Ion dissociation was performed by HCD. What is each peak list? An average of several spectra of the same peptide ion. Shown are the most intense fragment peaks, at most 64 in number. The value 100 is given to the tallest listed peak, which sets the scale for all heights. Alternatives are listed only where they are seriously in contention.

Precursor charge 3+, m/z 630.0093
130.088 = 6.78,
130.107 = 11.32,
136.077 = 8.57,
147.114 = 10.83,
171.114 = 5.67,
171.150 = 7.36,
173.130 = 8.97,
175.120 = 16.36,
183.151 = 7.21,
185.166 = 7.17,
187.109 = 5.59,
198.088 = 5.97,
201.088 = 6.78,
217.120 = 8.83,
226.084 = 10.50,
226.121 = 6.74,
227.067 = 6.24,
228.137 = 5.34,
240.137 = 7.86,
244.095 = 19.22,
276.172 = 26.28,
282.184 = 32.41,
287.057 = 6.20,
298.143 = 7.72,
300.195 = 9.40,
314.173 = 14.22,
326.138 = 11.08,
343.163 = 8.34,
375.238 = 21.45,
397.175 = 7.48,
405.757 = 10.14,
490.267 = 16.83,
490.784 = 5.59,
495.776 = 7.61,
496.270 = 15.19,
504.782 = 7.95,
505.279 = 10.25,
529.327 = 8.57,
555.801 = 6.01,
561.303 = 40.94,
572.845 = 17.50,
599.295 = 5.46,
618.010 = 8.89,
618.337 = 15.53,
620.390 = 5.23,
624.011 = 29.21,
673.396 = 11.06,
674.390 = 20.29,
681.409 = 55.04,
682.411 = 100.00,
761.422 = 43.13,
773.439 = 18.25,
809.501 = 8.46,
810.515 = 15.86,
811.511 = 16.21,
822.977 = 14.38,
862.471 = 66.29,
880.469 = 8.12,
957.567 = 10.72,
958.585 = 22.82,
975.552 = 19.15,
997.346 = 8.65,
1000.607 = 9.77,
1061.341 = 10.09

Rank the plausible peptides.
QDVAEKNKLTSLADLSR
Reliability: 0.99

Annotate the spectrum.
171.114 = internal VA, 175.120 = y1, 201.088 = internal AE, 226.084 = b2-H2O, 227.067 = b2-NH3, 244.095 = b2, 326.138 = b3-NH3, 343.163 = b3, 375.238 = y3, 397.175 = b4-NH3, 490.267 = y4, 504.782 = b9-H2O(2+), 505.279 = b9-NH3(2+), 555.801 = b10-NH3(2+), 561.303 = y5, 624.011 = prec-H2O(3+), 673.396 = y12(2+), 674.390 = y6, 761.422 = y7, 773.439 = y14(2+), 822.977 = y15(2+), 862.471 = y8, 975.552 = y9